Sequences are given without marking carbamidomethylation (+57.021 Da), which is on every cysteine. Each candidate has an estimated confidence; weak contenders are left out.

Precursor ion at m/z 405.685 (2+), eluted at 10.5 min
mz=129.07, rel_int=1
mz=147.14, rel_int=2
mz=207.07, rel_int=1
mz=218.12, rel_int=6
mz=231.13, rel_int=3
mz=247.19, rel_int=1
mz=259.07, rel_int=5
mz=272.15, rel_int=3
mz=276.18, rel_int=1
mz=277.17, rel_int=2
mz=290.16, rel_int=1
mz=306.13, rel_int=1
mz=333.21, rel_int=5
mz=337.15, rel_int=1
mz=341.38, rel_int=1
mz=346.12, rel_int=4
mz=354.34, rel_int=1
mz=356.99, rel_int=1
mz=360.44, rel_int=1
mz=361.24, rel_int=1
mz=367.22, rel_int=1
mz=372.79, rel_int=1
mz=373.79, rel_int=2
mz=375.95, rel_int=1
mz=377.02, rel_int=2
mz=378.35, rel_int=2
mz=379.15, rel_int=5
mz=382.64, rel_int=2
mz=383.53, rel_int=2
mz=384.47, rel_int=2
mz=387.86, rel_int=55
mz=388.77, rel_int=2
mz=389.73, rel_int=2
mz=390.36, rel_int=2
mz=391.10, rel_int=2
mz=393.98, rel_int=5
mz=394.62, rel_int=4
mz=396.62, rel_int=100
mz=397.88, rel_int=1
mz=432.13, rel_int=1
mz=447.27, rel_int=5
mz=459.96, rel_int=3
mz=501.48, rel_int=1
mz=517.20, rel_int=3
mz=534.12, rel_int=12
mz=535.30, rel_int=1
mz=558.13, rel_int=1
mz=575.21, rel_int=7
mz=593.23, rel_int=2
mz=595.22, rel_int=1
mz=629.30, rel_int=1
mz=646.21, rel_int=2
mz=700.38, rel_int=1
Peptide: EFSNDAK
How sure: 0.99
Monoisotopic mass: 809.3555 Da
Bonds covered: 4 of 6
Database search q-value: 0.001
From protein: Phosphoglycerate kinase (pgk, A6QF82)
Protein positions: 273-279
Taxon: Staphylococcus aureus
Order not fixed by the main ion series: E1-F2, A6-K7
Ion assignments: y(2) at 218.12, b(2)-H2O at 259.07, y(3) at 333.21, b(3)-H2O at 346.12, precursor-H2O^2 at 396.62, y(4) at 447.27, y(5)-NH3 at 517.20, y(5) at 534.12, y(5)+i at 535.30, b(5)-H2O at 575.21, b(6)-H2O at 646.21

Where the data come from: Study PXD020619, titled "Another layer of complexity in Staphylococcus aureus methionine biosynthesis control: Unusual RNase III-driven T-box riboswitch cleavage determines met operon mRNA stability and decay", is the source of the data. Species of origin: Staphylococcus aureus subsp. aureus str. Newman. Conditions of this sample: strain: Newman; material: cells; medium: chemically defined medium without methionine; treatment: methionine addition after methionine deprivation; dose: 10 mM methionine; time: 240 min after methionine addition; method: Orbitrap Elite, label-free. The peptides come from proteins digested with trypsin. Fragmentation | CID. The fragment scans are low resolution (about ±0.5 m/z).